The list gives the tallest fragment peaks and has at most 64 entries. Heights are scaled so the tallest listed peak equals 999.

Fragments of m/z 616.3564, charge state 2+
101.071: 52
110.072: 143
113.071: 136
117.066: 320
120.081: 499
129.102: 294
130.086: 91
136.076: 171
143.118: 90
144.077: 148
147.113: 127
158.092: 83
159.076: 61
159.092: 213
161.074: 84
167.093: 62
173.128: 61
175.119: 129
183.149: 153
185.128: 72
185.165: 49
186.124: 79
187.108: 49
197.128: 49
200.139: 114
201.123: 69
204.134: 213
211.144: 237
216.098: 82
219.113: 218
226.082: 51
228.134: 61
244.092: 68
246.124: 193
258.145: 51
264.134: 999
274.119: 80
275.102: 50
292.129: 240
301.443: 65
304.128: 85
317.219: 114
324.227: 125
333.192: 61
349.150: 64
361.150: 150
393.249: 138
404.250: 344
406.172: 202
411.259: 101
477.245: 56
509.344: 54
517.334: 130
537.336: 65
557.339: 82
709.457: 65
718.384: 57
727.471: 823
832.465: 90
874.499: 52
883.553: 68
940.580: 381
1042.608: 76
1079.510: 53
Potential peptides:
1. (+57.02)-SFGGVPLISLGK, probability 70%
Observed mass: 1230.698 Da
Fragment assignments: 117.066 (a1+); 120.081 (imm F); 129.102 (y1-H2O+); 130.086 (y1-NH3+); 147.113 (y1+); 173.128 (internal IS-CO); 183.149 (internal PL-CO); 186.124 (y2-H2O+); 187.108 (y2-NH3+); 197.128 (internal VP); 201.123 (internal IS); 204.134 (y2+); 211.144 (internal PL); 258.145 (internal SLG); 264.134 (a2+); 274.119 (b2-H2O+); 292.129 (b2+); 317.219 (y3+); 324.227 (internal PLI); 349.150 (b3+); 404.250 (y4+); 406.172 (b4+); 411.259 (internal PLIS); 517.334 (y5+); 709.457 (y7-H2O+); 727.471 (y7+); 883.553 (y9+); 940.580 (y10+)

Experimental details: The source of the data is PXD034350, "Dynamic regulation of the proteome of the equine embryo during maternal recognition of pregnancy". The sample derives from Equus caballus. Embryo samples concentrated on 10K Amicon filters, short SDS-PAGE, in-gel reduction, alkylation, LysC and trypsin digestion; nano-LC on a 50 cm C18 EasySpray column coupled to a Q Exactive HF-X, data-dependent acquisition, MaxQuant analysis. The sample: material: embryo (conceptus). Protease used: trypsin. The technique used to fragment the peptides was HCD.